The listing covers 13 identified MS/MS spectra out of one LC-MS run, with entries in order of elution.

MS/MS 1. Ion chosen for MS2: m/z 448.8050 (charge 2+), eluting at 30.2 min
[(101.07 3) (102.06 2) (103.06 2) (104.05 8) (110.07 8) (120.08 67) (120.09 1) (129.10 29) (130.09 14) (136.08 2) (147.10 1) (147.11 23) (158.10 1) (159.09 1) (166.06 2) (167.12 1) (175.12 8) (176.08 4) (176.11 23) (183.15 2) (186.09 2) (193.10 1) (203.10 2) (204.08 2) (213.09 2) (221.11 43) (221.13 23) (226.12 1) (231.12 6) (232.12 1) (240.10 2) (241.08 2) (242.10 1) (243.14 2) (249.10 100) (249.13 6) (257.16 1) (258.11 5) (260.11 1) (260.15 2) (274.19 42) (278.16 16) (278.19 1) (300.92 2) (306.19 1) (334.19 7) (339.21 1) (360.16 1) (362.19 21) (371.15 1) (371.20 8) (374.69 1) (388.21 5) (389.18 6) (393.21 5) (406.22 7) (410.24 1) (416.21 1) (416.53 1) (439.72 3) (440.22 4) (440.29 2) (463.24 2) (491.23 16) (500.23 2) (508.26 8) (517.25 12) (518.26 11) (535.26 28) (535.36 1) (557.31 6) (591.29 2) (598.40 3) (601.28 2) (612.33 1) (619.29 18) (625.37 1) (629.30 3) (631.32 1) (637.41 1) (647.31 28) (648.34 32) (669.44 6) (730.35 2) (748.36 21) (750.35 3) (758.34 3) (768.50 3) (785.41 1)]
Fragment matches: immonium Q = 101.07; y1-H2O = 129.10; y1-NH3 = 130.09; y1 = 147.11; prec-NH3(2+) = 440.29; y5 = 598.40; b6 = 637.41; y6 = 669.44; y7 = 768.50
Sequences that fit:
1) KVAPQIIK - high, 90%
Mass error: +11.1 ppm
Share of listed intensity explained: 11%
Cleavages seen: 5 of 7
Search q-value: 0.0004
Neutral mass: 895.595 Da

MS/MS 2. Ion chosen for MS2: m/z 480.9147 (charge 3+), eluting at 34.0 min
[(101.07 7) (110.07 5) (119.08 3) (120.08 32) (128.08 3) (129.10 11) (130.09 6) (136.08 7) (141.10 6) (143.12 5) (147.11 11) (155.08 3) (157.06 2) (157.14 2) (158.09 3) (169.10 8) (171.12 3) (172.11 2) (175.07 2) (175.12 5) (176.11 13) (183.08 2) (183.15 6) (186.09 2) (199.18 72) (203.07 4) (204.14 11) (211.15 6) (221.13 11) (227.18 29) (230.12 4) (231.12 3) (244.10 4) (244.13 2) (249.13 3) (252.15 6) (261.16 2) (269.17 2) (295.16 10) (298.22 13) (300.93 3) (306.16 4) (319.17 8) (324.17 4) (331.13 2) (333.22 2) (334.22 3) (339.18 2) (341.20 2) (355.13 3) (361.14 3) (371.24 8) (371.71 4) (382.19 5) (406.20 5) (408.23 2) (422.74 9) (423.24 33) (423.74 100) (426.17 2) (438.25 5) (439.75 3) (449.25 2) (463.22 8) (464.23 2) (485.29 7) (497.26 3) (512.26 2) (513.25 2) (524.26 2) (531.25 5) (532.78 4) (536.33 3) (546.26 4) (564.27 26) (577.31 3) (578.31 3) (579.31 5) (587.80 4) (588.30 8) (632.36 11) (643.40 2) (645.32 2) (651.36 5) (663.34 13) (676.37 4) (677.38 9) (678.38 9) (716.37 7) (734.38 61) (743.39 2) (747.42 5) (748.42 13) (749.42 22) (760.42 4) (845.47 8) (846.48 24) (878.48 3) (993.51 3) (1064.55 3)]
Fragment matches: immonium Q = 101.07; immonium F = 120.08; y1-H2O = 129.10; y1-NH3 = 130.09; y1 = 147.11; a2 = 221.13; b2-H2O = 231.12; y2-NH3 = 244.13; b2 = 249.13; y2 = 261.16; y3 = 408.23; y8(2+) = 439.75; y9(2+) = 497.26; y10-NH3(2+) = 524.26; y10(2+) = 532.78; y4 = 536.33; y11-H2O(2+) = 587.80; y11-NH3(2+) = 588.30; y5 = 651.36; y8 = 878.48; y9 = 993.51; y10 = 1064.55
Sequences that fit:
1) FTQADGAVDKFNK - high, 90%
Mass error: +12.3 ppm
Share of listed intensity explained: 16%
Cleavages seen: 9 of 12
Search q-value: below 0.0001
Neutral mass: 1439.722 Da

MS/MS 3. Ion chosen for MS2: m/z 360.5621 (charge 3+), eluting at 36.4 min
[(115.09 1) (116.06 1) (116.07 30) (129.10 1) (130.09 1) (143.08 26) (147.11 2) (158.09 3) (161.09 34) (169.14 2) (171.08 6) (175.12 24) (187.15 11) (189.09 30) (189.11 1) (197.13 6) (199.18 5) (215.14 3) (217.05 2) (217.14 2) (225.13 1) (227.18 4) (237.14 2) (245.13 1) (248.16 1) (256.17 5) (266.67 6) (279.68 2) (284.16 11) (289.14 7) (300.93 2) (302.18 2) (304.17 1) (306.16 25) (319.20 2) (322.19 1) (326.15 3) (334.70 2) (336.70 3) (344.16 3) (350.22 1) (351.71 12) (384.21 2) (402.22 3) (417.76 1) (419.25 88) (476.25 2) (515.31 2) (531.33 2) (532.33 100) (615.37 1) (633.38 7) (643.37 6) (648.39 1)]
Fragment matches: y2-NH3(2+) = 116.07; y1-H2O = 129.10; y1-NH3 = 130.09; y1 = 147.11; y2 = 248.16; y3-NH3 = 302.18; y3 = 319.20; b3 = 350.22; b6 = 648.39
Sequences that fit:
1) IVHLGQIATK - high, 90%
Mass error: +13.5 ppm
Share of listed intensity explained: 8%
Cleavages seen: 5 of 9
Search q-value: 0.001
Neutral mass: 1078.664 Da

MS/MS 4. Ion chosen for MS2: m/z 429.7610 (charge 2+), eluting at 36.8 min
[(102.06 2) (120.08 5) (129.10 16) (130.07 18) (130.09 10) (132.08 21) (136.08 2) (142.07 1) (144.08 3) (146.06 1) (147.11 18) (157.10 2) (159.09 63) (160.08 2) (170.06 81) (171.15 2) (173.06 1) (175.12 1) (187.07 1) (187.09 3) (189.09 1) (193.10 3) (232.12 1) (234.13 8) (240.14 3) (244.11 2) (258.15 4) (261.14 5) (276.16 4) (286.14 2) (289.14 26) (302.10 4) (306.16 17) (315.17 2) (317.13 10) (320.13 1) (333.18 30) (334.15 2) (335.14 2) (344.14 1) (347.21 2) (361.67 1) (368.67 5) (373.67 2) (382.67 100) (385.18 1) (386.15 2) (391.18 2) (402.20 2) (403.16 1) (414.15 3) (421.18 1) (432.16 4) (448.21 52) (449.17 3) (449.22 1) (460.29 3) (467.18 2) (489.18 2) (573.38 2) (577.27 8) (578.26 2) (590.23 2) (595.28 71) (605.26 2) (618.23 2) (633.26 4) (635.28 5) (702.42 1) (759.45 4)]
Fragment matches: immonium E = 102.06; a2 = 129.10; b2 = 157.10; y1 = 175.12; a3 = 258.15; b3 = 286.14; y3 = 347.21; y4 = 460.29; y5 = 573.38; y6 = 702.42; y7 = 759.45
Sequences that fit:
1) VGELIATR - high, 90%
Mass error: +12.1 ppm
Share of listed intensity explained: 6%
Cleavages seen: 6 of 7
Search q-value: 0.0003
Neutral mass: 857.507 Da

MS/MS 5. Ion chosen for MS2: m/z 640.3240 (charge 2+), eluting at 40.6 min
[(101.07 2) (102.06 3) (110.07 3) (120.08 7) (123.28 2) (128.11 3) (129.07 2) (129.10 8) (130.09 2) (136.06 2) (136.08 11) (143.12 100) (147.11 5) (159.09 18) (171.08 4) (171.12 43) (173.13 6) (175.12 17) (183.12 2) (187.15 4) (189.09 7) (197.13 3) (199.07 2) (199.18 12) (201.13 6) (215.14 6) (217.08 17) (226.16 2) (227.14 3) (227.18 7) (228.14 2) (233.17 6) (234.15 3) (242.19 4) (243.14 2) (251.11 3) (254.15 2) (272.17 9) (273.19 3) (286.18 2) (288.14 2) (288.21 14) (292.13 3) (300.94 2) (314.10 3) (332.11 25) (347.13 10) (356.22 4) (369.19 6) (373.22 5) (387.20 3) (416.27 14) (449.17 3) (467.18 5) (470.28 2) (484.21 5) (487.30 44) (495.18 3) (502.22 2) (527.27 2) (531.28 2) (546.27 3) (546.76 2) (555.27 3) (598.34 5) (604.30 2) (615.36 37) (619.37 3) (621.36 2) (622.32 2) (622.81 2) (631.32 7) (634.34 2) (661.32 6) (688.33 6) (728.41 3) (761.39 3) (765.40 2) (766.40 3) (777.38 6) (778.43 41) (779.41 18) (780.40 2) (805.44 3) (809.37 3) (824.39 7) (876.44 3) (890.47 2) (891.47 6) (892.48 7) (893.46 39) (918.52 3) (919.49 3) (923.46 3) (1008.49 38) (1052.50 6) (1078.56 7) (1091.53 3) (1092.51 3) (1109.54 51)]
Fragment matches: immonium Q = 101.07; immonium Y = 136.08; a2 = 143.12; b2 = 171.12; y1 = 175.12; internal IT-CO = 187.15; internal TD-CO = 189.09; internal IT-H2O = 197.13; internal TD-H2O = 199.07; internal IT = 215.14; internal TD = 217.08; b3-H2O = 254.15; b3 = 272.17; y2 = 288.21; internal YQ = 292.13; internal TDD-H2O = 314.10; internal TDD = 332.11; y3 = 416.27; y4-NH3 = 470.28; b5-H2O = 484.21; y4 = 487.30; internal TDDY = 495.18; b5 = 502.22; y9-H2O(2+) = 546.27; y9-NH3(2+) = 546.76; y9(2+) = 555.27; y5-NH3 = 598.34; y5 = 615.36; prec-H2O(2+) = 631.32; y6 = 778.43; y7-NH3 = 876.44; y7 = 893.46; y8 = 1008.49; y9-H2O = 1091.53; y9-NH3 = 1092.51; y9 = 1109.54
Sequences that fit:
1) GITDDYQAQLR - very high, 99%
Mass error: +10.2 ppm
Share of listed intensity explained: 67%
Cleavages seen: 9 of 10
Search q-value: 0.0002
Neutral mass: 1278.633 Da
Further peaks fit a co-eluting peptide: IIEVYGPESSGK, charge 2, m/z 639.84; its peaks: y1 = 147.11; b2 = 227.18; b3 = 356.22; y6 = 604.30; y7 = 661.32; y8 = 824.39; y9 = 923.46; y10 = 1052.50

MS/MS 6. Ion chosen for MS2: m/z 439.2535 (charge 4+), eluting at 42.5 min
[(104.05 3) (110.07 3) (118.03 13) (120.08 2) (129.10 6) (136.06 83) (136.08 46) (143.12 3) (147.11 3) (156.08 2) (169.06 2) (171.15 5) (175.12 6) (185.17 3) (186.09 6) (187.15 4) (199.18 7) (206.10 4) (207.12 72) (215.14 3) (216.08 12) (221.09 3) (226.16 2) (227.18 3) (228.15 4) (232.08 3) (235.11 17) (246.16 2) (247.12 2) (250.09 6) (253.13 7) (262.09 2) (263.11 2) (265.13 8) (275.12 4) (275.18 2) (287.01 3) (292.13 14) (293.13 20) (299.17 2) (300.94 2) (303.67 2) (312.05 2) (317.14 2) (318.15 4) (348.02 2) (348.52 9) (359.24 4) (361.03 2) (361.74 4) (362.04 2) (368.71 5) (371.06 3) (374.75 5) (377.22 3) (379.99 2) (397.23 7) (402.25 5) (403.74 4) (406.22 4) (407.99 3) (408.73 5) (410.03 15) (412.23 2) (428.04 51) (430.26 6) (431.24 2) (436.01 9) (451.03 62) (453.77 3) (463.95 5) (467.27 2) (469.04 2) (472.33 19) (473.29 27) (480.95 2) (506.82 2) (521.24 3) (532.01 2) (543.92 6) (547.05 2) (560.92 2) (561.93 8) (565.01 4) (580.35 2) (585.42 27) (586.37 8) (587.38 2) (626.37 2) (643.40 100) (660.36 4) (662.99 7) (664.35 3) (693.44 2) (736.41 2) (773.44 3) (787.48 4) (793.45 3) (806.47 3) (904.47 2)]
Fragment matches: immonium H = 110.07; y1-H2O = 129.10; immonium Y = 136.08; y1 = 147.11; y3 = 275.18; y7(2+) = 368.71; y8(2+) = 397.23; b3 = 406.22; y4 = 412.23; y9(2+) = 453.77; b4 = 521.24; y7 = 736.41; y8 = 793.45
Sequences that fit:
1) YKNDITLLGPNLHGAK - high, 90%
Mass error: +18.6 ppm
Share of listed intensity explained: 10%
Cleavages seen: 8 of 15
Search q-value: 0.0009
Neutral mass: 1752.985 Da

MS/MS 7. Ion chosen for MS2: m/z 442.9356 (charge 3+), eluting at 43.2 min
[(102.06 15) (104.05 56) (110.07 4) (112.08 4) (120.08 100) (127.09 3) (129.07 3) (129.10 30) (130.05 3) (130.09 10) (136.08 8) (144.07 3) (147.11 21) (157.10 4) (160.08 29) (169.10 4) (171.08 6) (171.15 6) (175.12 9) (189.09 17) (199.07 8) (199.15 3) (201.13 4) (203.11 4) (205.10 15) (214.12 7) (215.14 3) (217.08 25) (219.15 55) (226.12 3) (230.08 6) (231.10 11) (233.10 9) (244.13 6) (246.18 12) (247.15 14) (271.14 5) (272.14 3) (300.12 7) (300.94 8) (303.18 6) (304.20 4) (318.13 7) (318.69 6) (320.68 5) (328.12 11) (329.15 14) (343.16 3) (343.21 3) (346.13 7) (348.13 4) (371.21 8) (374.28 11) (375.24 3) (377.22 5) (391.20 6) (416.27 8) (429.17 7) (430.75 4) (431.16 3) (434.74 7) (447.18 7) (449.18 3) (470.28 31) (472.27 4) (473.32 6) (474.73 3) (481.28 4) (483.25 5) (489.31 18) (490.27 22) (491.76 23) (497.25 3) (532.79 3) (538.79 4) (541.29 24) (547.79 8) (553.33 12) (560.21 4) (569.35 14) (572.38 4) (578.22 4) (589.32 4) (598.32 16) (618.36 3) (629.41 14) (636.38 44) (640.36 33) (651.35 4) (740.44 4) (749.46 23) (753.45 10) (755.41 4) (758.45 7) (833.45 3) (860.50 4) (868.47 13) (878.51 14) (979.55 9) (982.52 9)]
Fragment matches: immonium E = 102.06; y1-H2O = 129.10; y1-NH3 = 130.09; y1 = 147.11; y2 = 246.18; b2 = 272.14; b3 = 371.21; b4 = 470.28; y4 = 473.32; b5 = 569.35; y5 = 572.38; y6 = 629.41; y7-H2O = 740.44; b7 = 755.41; y7 = 758.45
Sequences that fit:
1) DRVVVEGVNIVK - high, 90%
Mass error: +13.7 ppm
Share of listed intensity explained: 17%
Cleavages seen: 9 of 11
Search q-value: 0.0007
Neutral mass: 1325.785 Da
Further peaks fit a co-eluting peptide: MTDTEIFDKVK, charge 3, m/z 442.90; its peaks: b2 = 233.10; b3 = 348.13; y3 = 374.28; b4 = 449.18; y4 = 489.31; b5 = 578.22; y5 = 636.38; y6 = 749.46; y7 = 878.51; y8 = 979.55

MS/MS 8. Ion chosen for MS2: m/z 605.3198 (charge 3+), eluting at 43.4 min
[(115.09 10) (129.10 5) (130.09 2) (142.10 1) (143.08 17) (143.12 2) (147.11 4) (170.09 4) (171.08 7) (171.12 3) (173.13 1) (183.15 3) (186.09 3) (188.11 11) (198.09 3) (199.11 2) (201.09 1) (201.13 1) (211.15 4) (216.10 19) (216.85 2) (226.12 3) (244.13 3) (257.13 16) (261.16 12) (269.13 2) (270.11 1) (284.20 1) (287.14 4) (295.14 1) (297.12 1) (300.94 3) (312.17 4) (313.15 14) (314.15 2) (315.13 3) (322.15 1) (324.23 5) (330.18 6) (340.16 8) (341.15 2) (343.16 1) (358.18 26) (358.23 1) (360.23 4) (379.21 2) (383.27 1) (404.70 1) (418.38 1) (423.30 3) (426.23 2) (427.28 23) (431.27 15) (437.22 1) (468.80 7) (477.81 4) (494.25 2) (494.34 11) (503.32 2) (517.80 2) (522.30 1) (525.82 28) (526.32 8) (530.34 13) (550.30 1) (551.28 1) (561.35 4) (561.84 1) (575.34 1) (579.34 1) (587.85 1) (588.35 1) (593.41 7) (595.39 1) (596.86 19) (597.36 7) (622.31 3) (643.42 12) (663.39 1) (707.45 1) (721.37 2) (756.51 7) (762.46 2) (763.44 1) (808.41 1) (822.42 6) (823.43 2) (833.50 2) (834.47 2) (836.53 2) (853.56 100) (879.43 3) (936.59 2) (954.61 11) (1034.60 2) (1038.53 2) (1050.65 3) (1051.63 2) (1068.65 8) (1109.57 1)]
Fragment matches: a2 = 173.13; b2 = 201.13; y3 = 379.21; b7(2+) = 404.70; y4 = 494.25; y5 = 622.31; y6 = 721.37; b7 = 808.41; y7 = 822.42; b8 = 879.43
Sequences that fit:
1) VTIHENNAITVQDFGR - high, 90%
Mass error: +14.2 ppm
Share of listed intensity explained: 4%
Cleavages seen: 8 of 15
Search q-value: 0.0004
Neutral mass: 1812.938 Da
Further peaks fit a co-eluting peptide: AANTPIIVAVNK, charge 2, m/z 605.87; its peaks: b2 = 143.08; y1 = 147.11; b3 = 257.13; y2 = 261.16; b4 = 358.18; y3 = 360.23; y4 = 431.27; y5 = 530.34; y6 = 643.42; y7 = 756.51; y8 = 853.56; y9 = 954.61; y10 = 1068.65

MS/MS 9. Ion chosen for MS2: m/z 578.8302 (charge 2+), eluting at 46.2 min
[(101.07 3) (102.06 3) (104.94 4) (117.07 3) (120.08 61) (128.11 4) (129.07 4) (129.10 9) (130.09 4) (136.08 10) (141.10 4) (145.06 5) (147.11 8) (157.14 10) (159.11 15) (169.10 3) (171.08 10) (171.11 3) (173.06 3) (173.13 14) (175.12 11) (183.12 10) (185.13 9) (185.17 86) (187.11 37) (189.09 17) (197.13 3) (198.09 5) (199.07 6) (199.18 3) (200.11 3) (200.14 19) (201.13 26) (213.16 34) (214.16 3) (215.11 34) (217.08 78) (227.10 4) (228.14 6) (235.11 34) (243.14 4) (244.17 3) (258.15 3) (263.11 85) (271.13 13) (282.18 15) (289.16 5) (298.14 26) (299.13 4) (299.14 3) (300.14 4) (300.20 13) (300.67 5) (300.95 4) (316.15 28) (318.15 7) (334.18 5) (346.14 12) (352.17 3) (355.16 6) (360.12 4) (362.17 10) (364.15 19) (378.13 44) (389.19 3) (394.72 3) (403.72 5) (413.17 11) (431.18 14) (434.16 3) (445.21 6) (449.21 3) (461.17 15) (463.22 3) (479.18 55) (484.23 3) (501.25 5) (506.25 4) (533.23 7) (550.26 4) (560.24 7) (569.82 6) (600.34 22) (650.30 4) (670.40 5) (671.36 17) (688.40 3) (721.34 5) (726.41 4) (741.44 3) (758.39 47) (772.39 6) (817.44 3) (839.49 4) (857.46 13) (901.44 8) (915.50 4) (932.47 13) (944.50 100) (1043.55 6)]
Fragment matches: immonium Y = 136.08; y1 = 175.12; a2 = 185.17; b2 = 213.16; internal SGI = 258.15; b3-H2O = 282.18; b3 = 300.20; internal GIY = 334.18; y3-NH3 = 484.23; y3 = 501.25; prec-H2O(2+) = 569.82; y5 = 671.36; y6 = 758.39; y7 = 857.46; y8 = 944.50
Sequences that fit:
1) LVSVSGIYYR - very high, 99%
Mass error: +14.7 ppm
Share of listed intensity explained: 27%
Cleavages seen: 6 of 9
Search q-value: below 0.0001
Neutral mass: 1155.646 Da

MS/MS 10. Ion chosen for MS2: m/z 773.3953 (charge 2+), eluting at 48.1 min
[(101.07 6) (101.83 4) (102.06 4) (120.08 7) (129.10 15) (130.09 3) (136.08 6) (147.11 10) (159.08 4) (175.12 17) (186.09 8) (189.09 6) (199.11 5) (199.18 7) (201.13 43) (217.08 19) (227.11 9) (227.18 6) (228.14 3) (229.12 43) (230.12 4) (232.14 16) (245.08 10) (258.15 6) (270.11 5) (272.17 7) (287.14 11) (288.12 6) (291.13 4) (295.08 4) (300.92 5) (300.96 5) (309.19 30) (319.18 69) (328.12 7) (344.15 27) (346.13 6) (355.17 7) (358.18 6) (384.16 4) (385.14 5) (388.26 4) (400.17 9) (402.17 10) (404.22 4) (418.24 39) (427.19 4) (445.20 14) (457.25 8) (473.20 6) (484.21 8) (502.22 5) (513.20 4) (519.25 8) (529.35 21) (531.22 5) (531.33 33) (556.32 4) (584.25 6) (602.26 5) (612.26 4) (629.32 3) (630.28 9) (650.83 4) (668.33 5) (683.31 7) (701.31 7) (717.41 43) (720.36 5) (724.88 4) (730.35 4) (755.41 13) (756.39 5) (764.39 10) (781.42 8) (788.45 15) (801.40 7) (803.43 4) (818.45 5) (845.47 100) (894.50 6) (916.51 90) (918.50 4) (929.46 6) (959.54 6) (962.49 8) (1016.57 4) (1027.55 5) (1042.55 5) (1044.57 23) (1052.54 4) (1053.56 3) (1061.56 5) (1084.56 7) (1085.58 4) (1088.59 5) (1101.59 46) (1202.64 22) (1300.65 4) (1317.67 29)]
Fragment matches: immonium Q = 101.07; immonium E = 102.06; internal TG = 159.08; y1 = 175.12; internal GQ = 186.09; internal DT-CO = 189.09; a2 = 201.13; internal DT = 217.08; b2 = 229.12; y2 = 232.14; internal ED = 245.08; internal TGQ = 287.14; y3 = 319.18; internal EDT-H2O = 328.12; b3 = 344.15; internal EDT = 346.13; internal TGQA = 358.18; internal DTGQ = 402.17; y4 = 418.24; b4-H2O = 427.19; b4 = 445.20; b5-H2O = 484.21; b5 = 502.22; y5 = 531.33; b6-H2O = 612.26; b6 = 630.28; y13-NH3(2+) = 650.83; b7-H2O = 683.31; b7 = 701.31; y6 = 717.41; prec-H2O(2+) = 764.39; y7 = 788.45; y8 = 845.47; y9 = 916.51; y10-NH3 = 1027.55; y10 = 1044.57; y11-NH3 = 1084.56; y11 = 1101.59; y12 = 1202.64; y13-NH3 = 1300.65; y13 = 1317.67
Sequences that fit:
1) VEDTGQAGAWLVSGR - very high, 99%
Mass error: +11.5 ppm
Share of listed intensity explained: 69%
Cleavages seen: 13 of 14
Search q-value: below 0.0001
Neutral mass: 1544.776 Da

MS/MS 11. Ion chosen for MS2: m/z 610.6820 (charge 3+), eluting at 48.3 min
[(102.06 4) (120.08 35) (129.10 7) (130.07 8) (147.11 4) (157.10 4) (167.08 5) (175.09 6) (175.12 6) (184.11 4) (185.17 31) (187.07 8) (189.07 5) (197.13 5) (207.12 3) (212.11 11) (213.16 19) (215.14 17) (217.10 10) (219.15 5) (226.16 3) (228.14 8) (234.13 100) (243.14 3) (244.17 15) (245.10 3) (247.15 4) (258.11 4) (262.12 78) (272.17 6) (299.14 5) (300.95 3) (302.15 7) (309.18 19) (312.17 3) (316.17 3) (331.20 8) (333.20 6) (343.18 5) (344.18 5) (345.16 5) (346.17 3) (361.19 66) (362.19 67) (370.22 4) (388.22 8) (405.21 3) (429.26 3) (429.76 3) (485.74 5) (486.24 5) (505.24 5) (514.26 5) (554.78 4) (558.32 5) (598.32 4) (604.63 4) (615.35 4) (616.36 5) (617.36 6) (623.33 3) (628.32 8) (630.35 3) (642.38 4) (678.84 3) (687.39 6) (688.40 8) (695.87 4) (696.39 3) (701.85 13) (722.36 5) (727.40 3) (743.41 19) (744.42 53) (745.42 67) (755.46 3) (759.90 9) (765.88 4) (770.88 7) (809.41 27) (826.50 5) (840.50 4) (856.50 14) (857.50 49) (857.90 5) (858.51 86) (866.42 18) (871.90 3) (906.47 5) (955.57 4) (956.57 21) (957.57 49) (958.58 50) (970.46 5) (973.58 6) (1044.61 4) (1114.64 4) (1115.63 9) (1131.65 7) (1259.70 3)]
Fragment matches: immonium F = 120.08; y1 = 175.12; a2 = 185.17; b2 = 213.16; y2 = 272.17; y11(2+) = 630.35; y5 = 642.38; y12(2+) = 695.87; y6 = 755.46; y14(2+) = 759.90; y7 = 826.50; y8 = 973.58; y9 = 1044.61; y10 = 1131.65; y11 = 1259.70
Sequences that fit:
1) IVVGAMQSAFALNQKPR - high, 90%
Mass error: +14.2 ppm
Share of listed intensity explained: 11%
Cleavages seen: 12 of 16
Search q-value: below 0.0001
Neutral mass: 1829.024 Da

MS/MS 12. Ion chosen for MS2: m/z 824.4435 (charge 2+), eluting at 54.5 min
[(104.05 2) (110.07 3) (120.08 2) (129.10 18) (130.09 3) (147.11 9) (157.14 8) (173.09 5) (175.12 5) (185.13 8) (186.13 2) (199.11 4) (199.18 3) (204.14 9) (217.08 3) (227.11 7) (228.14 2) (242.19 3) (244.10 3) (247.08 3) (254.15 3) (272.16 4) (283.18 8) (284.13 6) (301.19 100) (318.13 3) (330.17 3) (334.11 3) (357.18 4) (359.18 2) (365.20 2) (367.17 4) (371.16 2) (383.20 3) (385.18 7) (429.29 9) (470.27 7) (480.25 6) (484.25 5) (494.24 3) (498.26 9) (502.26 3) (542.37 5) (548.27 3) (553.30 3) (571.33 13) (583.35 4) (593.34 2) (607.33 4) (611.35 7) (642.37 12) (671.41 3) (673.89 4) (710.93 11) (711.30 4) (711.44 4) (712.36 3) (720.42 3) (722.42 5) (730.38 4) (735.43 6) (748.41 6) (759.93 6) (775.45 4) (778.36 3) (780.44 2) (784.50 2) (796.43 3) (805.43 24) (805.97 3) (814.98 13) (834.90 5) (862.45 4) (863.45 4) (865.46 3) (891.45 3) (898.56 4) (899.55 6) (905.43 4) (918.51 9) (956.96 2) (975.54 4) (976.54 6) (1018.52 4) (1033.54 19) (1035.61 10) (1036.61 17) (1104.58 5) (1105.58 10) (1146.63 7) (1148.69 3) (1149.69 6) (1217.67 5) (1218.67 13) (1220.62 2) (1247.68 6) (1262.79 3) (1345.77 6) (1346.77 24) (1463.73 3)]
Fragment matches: a2 = 157.14; y1 = 175.12; b2 = 185.13; b3-H2O = 254.15; b3 = 272.16; internal SET = 318.13; internal TLD = 330.17; b4-H2O = 383.20; b5-H2O = 484.25; b5 = 502.26; y5 = 571.33; y6 = 642.37; b7-H2O = 712.36; b7 = 730.38; y7 = 805.43; y8 = 918.51; y9 = 1033.54; y10 = 1146.63; y11 = 1247.68
Sequences that fit:
1) IASETLDIYAPLADR - very high, 99%
Mass error: +12.7 ppm
Share of listed intensity explained: 21%
Cleavages seen: 10 of 14
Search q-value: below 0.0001
Neutral mass: 1646.872 Da

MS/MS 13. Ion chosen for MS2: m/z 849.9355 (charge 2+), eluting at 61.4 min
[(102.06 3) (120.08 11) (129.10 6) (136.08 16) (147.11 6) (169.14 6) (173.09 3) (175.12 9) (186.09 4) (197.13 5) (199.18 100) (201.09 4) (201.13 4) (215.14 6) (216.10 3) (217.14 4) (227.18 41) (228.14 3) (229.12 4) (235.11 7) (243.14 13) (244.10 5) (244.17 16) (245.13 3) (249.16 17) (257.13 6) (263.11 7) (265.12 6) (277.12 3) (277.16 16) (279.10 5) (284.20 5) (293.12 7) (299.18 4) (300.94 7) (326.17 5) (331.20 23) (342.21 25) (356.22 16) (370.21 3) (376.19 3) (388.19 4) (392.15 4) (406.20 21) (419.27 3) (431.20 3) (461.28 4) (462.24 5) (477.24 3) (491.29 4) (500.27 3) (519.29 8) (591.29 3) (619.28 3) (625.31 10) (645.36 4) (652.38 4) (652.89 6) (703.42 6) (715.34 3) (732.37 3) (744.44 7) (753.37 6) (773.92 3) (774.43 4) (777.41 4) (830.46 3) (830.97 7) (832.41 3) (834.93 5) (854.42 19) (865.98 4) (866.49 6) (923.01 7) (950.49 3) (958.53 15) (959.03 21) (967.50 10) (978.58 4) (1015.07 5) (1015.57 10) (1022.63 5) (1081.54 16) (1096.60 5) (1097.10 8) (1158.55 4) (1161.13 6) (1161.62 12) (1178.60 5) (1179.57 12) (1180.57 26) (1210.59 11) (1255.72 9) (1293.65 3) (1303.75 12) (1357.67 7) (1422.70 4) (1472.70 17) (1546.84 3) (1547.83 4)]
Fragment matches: immonium E = 102.06; immonium F = 120.08; y1-H2O = 129.10; immonium Y = 136.08; y1 = 147.11; internal LT-H2O = 197.13; a2 = 199.18; internal ID-CO = 201.13; internal LT = 215.14; internal EN-CO = 216.10; b2 = 227.18; internal NL = 228.14; internal ID = 229.12; internal DF-CO = 235.11; internal EN = 244.10; y2 = 244.17; internal DF = 263.11; internal FE = 277.12; y3 = 331.20; b3 = 342.21; internal IDF = 376.19; internal DFE = 392.15; y4 = 462.24; y5 = 625.31; b6-NH3 = 715.34; b6 = 732.37; y6 = 753.37; y7 = 854.42; y8 = 967.50; y9 = 1081.54; y10 = 1210.59; y11 = 1357.67; y12 = 1472.70
Sequences that fit:
1) LIDFENLTQYMSPK - very high, 99%
Mass error: +13.5 ppm
Share of listed intensity explained: 48%
Cleavages seen: 12 of 13
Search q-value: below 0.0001
Neutral mass: 1697.856 Da
Further peaks fit a co-eluting peptide: LIEYIANALNEPIDKFSTNIIR, charge 3, m/z 849.81; its peaks: y1 = 175.12; b3 = 356.22; b4 = 519.29; y6 = 703.42; y11 = 1303.75; y13 = 1546.84

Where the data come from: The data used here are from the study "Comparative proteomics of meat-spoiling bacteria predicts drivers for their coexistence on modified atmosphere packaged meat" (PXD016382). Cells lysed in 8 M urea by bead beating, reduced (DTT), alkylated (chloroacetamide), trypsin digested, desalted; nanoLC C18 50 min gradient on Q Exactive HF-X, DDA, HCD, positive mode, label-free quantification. Sample conditions: material: bacterial cells; medium: meat simulation medium; time: exponential growth phase. Enzymatic digestion was performed using trypsin. The instrument in this experiment was Q Exactive HF-X; ions were fragmented by HCD.